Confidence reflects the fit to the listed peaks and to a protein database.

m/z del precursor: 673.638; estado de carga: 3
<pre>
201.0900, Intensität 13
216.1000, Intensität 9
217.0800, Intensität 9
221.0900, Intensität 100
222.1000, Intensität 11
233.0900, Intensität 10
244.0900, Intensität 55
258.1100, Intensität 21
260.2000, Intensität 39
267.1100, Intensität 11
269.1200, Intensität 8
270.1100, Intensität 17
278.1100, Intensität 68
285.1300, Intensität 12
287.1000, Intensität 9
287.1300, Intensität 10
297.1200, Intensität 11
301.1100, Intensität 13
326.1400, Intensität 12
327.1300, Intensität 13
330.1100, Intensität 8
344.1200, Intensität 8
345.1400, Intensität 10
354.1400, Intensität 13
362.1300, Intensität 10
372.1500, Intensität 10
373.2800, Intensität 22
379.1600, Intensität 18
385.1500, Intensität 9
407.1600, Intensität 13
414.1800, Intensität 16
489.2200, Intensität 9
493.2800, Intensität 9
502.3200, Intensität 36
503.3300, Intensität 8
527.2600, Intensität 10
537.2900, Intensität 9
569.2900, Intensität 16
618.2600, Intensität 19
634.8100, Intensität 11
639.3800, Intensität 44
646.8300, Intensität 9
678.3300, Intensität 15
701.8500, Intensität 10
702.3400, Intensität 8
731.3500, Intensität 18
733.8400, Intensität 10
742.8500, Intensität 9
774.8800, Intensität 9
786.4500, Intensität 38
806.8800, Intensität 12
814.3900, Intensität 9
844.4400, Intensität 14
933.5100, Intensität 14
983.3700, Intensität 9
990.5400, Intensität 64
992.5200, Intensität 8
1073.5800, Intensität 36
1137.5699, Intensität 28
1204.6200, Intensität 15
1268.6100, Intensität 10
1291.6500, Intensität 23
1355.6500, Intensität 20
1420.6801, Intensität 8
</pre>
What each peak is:
y2 +LK 260.2000
y3 +L 373.2800
y4 +E 502.3200
y5 +H 639.3800
y6 +F 786.4500
y7 +F 933.5100
y8 +G 990.5400
y9 +M[+15.9949] 1137.5699
y9 2+ 569.2900
y10 +M 1268.6100
y10 2+ 634.8100
y11 +S 1355.6500
y11 2+ 678.3300
y12 2+ +E 742.8500
y14 2+ +GA 806.8800
b2 +YG 221.0900
b3 +G 278.1100
b4 +E 407.1600
y9-CH4SO 1073.5800
y9-CH4SO 2+ 537.2900
y10-CH4SO 1204.6200
y11-CH4SO 1291.6500
y12-CH4SO 1420.6801
y12-H2O 2+ 733.8400
y14-CH4SO 2+ 774.8800
a4 379.1600
internal ES 217.0800
internal GGE 244.0900
internal EGA 258.1100
internal HE 267.1100
internal GAES 345.1400
internal GFFH 489.2200
internal FHEL 527.2600
Candidate peptides:
1. YGGEGAESMM[+15.9949]GFFHELLK (99%)
PTMs: oxidation on M10
Chemical formula: C90H131N21O28S2
Monoisotopic mass: 2017.8914 Da
Explained intensity: 70%
Cleavages seen: 14 of 17
From protein: 2-oxoadipate dehydrogenase complex component E1 (Dhtkd1, Q4KLP0)
Location: 190-207
Observed mass: 2017.892 Da

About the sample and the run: The sample comes from Rattus norvegicus. The proteins underwent trypsin digestion. Measured on Q Exactive HF-X.